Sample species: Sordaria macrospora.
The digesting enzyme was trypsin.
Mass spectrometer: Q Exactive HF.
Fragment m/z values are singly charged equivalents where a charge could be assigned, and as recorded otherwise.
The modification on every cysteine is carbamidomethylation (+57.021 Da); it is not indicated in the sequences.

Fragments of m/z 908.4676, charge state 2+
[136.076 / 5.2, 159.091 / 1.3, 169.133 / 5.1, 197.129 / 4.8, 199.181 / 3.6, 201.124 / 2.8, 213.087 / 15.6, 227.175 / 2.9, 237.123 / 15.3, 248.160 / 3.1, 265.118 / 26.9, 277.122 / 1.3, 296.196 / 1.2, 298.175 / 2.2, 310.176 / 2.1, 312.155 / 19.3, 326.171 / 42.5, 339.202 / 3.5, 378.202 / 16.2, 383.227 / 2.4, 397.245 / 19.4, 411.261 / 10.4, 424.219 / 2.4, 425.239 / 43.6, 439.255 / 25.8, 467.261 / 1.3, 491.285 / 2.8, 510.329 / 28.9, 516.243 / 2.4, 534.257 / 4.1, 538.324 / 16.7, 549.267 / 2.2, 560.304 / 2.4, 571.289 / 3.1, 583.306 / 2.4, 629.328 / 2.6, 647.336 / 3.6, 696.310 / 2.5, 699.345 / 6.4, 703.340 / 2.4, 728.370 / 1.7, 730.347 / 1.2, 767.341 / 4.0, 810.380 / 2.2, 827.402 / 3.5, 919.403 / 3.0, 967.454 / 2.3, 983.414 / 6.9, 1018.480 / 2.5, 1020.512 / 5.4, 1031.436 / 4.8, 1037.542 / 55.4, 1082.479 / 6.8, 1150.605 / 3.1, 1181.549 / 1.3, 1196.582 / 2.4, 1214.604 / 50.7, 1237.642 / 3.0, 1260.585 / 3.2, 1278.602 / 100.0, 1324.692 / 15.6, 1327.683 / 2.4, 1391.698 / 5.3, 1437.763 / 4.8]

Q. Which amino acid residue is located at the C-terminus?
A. Lysine, written K.

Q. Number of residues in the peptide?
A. The peptide is 16 residues long.

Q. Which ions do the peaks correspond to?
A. 159.091 -> Imm-W | 169.133 -> a2 | 197.129 -> b2 | 248.160 -> y2 | 296.196 -> internal-PVV | 312.155 -> b3 | 326.171 -> internal-PDL | 383.227 -> internal-PVVS | 397.245 -> a4 | 425.239 -> b4 | 439.255 -> internal-PDLI | 510.329 -> a5 | 538.324 -> b5 | 549.267 -> y4 | 583.306 -> internal-PVVSEA | 703.340 -> y6-CH4SO | 767.341 -> y6 | 983.414 -> y8 | 1018.480 -> y9-CH4SO | 1082.479 -> y9 | 1181.549 -> y10 | 1214.604 -> y11-CH4SO | 1260.585 -> y11-H2O | 1278.602 -> y11 | 1327.683 -> y12-CH4SO | 1391.698 -> y12

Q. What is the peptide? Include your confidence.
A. VPDLIPVVSEAM(+15.99)WDTK - very high